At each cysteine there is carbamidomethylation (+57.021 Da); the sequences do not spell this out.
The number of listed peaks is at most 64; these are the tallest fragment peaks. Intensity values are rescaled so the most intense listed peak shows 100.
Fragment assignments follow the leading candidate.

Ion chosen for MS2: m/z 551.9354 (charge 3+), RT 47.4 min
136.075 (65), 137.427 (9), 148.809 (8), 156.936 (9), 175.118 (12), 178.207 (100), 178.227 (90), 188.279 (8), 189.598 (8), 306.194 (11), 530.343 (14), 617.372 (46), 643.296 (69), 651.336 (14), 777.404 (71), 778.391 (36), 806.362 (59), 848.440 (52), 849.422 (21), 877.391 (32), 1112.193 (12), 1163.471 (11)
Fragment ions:
  136.075 Y immonium
  175.118 y1
  530.343 y3
  617.372 y4
  643.296 b5
  777.404 y5
  806.362 b6
  848.440 y6
  877.391 b7
Best candidate: RNEWGYACSLK[GG]R, firm, 99%
PTMs: a diglycine remnant of ubiquitin on K11; Precursor error: +0.1 ppm; Matched intensity: 56%; Bonds covered: 6 of 11; Source protein: Kelch-like protein 26 (KLHL26, Q53HC5); Position in protein: 437-448; Protein's organism: Homo sapiens; Order not shown by the fragments: R1-G5, L10-K11

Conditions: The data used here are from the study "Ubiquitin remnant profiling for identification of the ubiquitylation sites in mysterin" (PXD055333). Sample source (organism): Homo sapiens. The sample: strain: HEK293T; material: cells; genotype: mysterin RING finger mutant (H4014N) overexpression; extract: K-ε-GG ubiquitin remnant peptide enrichment. Digest: trypsin. Setup: Orbitrap Fusion Lumos, HCD.